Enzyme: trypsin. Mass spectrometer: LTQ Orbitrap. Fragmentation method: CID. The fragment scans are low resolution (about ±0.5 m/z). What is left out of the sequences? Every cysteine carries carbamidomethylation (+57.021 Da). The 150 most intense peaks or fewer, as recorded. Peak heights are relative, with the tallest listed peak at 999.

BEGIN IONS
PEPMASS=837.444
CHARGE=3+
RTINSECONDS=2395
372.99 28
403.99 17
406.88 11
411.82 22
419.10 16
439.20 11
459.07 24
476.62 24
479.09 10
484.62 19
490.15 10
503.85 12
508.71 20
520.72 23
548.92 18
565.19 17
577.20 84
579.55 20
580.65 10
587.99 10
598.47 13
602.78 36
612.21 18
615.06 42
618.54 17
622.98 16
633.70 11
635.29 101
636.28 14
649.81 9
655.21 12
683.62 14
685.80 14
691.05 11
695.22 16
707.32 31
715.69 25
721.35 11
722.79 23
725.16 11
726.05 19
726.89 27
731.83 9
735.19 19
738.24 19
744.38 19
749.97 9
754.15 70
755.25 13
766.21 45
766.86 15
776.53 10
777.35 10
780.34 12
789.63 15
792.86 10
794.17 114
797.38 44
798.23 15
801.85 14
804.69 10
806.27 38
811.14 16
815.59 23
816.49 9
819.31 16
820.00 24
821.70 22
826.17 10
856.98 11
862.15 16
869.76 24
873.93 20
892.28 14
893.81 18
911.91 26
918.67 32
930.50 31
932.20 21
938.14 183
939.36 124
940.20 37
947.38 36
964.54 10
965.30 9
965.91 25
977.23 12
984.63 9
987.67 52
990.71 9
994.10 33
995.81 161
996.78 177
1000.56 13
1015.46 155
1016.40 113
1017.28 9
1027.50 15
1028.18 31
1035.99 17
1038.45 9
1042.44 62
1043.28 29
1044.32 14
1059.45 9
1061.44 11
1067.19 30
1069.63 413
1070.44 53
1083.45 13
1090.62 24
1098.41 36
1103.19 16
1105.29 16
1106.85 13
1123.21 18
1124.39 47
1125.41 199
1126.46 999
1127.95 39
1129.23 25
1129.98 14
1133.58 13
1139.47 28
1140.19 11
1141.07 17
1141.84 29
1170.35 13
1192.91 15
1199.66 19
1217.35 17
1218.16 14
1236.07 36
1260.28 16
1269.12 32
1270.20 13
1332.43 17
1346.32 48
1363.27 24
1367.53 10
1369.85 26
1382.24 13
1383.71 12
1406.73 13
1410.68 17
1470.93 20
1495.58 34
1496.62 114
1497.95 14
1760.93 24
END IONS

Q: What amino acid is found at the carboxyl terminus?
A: It is arginine (R).

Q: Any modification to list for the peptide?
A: Modifications to report: none.

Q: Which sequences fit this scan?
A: MKIFDYEDVQLIPNKSVVESR
Confidence: 0.99

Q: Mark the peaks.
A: 635.29 b5 or b10 2+; 794.17 y20 3+; 938.14 y16 2+; 995.81 y17 2+; 1015.46 y9; 1016.40 y9 iso1; 1042.44 b8; 1043.28 b8 iso1; 1069.63 y18 2+; 1124.39 b9-NH3; 1125.41 b19 2+; 1126.46 y19 2+; 1369.85 y12; 1495.58 b12